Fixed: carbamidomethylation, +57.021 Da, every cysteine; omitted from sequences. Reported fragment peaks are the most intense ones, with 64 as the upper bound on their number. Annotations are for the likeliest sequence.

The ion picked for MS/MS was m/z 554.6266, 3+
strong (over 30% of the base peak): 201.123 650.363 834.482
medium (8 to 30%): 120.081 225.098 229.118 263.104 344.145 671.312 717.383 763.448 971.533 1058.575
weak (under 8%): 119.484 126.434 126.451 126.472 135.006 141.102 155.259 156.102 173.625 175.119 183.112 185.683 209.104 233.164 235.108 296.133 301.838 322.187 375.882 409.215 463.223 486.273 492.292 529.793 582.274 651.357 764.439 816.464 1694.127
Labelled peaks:
120.081 → Imm-F
175.119 → y1
201.123 → a2
209.104 → int HA
225.098 → int SH
229.118 → b2
235.108 → int DF-CO
263.104 → int DF
322.187 → y2
344.145 → b3
486.273 → y9 2+
492.292 → y4
529.793 → y10 2+
650.363 → y6
651.357 → y12-NH3 2+
717.383 → y13 2+
763.448 → y7
816.464 → y8-H2O
834.482 → y8
971.533 → y9
1058.575 → y10
Candidate: DLDFLSHALGTAVFR - firm
Modified residues: none
Chemical formula: C76H116N20O22
Calculated monoisotopic mass: 1660.8573 Da
Precursor mass error: +0.4 ppm
Share of listed intensity explained: 84%
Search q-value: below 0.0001
Stretches of unproven order: D1-L2, F4-L5, G10-T11, A12-V13

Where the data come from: The biological source of the sample is Sordaria macrospora. Conditions of this sample: strain: R19027 (wild type); genotype: wild type; genome: PRJNA391581; material: mycelium; time: 7 days; medium: BMM liquid medium; method: trypsin digestion, pH 8. Protein cleavage by trypsin.